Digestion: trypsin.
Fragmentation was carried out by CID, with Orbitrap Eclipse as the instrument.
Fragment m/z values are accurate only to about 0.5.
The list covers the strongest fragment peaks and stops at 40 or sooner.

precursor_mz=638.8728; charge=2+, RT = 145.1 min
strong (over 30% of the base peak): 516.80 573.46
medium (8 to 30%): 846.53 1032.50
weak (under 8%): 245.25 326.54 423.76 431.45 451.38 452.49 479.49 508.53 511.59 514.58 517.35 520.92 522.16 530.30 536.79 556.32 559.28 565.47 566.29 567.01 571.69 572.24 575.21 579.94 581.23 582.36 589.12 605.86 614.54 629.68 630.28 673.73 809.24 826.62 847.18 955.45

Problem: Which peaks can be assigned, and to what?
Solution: 245.25 y2; 431.45 y3; 846.53 b4; 1032.50 b5

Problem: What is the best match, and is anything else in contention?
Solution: (tmtpro)-WQQVWLL
Probability: 90%

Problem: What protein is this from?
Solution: Microtubule-actin cross-linking factor 1, isoforms 6/7 (Macf1, Q69ZZ9), residues 2913 to 2919 (not unique: other genes encoding it, 1).

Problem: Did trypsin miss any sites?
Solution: No missed cleavages.